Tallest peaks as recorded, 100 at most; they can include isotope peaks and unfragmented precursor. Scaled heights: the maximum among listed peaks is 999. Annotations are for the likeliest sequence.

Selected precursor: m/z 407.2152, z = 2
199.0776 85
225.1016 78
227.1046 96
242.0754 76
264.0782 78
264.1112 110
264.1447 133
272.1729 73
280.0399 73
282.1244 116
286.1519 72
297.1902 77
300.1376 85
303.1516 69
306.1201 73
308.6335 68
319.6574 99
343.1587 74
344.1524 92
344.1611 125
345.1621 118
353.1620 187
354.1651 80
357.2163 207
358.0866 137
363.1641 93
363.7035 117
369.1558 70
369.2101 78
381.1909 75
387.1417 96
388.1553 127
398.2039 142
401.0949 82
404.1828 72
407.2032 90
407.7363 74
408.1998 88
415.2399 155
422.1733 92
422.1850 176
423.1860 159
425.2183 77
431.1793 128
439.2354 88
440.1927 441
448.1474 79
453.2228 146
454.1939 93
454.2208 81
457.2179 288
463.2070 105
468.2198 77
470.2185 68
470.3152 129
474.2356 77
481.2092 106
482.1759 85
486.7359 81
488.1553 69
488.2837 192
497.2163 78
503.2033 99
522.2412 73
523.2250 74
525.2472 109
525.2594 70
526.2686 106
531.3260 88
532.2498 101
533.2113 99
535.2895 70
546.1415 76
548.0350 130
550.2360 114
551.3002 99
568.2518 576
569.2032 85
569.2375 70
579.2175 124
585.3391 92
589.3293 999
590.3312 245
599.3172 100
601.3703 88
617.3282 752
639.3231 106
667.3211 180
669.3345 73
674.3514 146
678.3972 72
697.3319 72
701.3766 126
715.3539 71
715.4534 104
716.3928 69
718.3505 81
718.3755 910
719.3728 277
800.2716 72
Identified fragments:
  589.3293 y6
  568.2518 b6
  440.1927 b5
  590.3312 y6 isotope
  357.2163 y3-NH3
  353.1620 int(HGSA)
  667.3211 b7
  398.2039 p-H2O^2+
  344.1611 int(GSAQ)
  363.7035 y7^2+
  282.1244 b3
  550.2360 b6-H2O
  264.1112 b3-H2O
  639.3231 a7
  422.1733 b5-H2O
  354.1651 int(HGSA) isotope
  225.1016 b2
  369.1558 b4
Call: SHGSAQVK - 0.99
Modifications: none
Precursor error: +2.2 ppm
Matched intensity: 29%
Bond coverage: 7 of 7
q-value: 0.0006
Neutral mass: 812.416 Da
Order not fixed by the main ion series: none

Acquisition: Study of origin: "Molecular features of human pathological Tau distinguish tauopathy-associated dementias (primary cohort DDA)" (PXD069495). Sample: Homo sapiens. Proteolysis was carried out with trypsin. Data were collected on timsTOF Pro.